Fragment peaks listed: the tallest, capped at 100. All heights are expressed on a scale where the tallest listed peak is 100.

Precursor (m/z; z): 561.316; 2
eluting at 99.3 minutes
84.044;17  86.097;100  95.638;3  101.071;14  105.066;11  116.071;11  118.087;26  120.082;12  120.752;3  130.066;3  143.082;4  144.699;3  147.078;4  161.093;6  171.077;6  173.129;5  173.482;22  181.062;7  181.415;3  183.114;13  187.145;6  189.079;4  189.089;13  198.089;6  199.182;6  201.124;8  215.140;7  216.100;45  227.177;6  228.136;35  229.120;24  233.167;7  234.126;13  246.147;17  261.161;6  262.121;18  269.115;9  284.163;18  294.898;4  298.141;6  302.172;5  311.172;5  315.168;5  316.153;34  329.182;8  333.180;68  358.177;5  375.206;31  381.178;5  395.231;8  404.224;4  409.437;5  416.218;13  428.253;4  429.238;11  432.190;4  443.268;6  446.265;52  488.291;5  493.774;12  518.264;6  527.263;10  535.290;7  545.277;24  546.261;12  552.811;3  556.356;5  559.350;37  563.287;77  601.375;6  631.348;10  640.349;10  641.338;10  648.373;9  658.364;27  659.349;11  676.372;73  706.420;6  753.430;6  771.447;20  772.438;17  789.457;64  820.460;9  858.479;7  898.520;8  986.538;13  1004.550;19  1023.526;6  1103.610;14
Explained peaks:
- 118.087: y1
- 246.147: y2
- 333.180: y3
- 446.265: y4
- 559.350: y5
- 706.420: y6
- 820.460: y7
- 189.089: b2
- 302.172: b3
- 416.218: b4
- 563.287: b5
- 676.372: b6
- 789.457: b7
- 1004.550: b9
- 228.136: y2-H2O
- 229.120: y2-NH3
- 315.168: y3-H2O
- 316.153: y3-NH3
- 428.253: y4-H2O
- 429.238: y4-NH3
- 171.077: b2-H2O
- 284.163: b3-H2O
- 545.277: b5-H2O
- 546.261: b5-NH3
- 658.364: b6-H2O
- 659.349: b6-NH3
- 771.447: b7-H2O
- 772.438: b7-NH3
- 858.479: b8-H2O
- 986.538: b9-H2O
- 161.093: a2
- 535.290: a5
- 648.373: a6
- 552.811: precursor-NH3++
- 173.129: int IS-CO
- 183.114: int IS-H2O
- 187.145: int TI-CO
- 198.089: int SQ-H2O
- 199.182: int II-CO
- 201.124: int IS
- 215.140: int TI
- 216.100: int SQ
- 227.177: int II
- 233.167: int FI-CO
- 234.126: int NF-CO
- 261.161: int FI
- 262.121: int NF
- 311.172: int TIN-H2O
- 329.182: int TIN
- 375.206: int INF
- 488.291: int INFI
- 84.044: immonium Q-NH3
- 86.097: immonium L/I
- 101.071: immonium Q
- 120.082: immonium F
Shortlist:
1) STINFIISQV (very strong)
Modifications: none | Theoretical neutral mass: 1120.6128 Da | Matched intensity: 82% | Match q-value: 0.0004 | Order taken from the database: S1-T2

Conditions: This sample is of Homo sapiens origin. The sample: run type: fraction series; strain: SK-N-MC expressing HLA-A*02:01; material: cells; health: Ewing sarcoma; treatment: untreated; extract: HLA class I peptides (bb7.2 immunoprecipitation); fraction: 6. Enzyme: none (no digestion step). The measurements were made on Orbitrap Fusion.